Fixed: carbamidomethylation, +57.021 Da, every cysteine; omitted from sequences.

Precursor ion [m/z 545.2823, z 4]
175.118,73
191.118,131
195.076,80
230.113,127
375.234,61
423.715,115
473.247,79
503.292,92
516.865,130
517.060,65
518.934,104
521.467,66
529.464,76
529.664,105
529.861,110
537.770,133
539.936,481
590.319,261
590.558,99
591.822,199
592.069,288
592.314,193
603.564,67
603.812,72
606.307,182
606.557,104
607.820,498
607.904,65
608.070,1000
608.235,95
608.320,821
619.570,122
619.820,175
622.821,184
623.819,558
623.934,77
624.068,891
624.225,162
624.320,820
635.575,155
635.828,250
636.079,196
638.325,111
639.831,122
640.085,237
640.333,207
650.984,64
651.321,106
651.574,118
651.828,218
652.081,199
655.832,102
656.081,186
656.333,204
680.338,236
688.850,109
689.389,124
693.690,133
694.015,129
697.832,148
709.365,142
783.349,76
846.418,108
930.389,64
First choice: VK(+114.04)WYKDGIEVHAGDKYR, possible; VKWYK(+114.04)DGIEVHAGDKYR, possible
From protein: Titin (Ttn, A2ASS6) | Measured neutral mass: 2177.100 Da
Ion assignments (first sequence): 608.320 [b9-H2O++], 680.338 [y12++], 622.821 [y11++], 709.365 [y6], 693.690 [y16+++], 537.770 [y9++], 423.715 [y7++], 638.325 [y5], 846.418 [y7], 473.247 [y8++], 175.118 [y1]

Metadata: The biological material was derived from Mus musculus. Cleaved with trypsin. Measured on Orbitrap Fusion Lumos (HCD).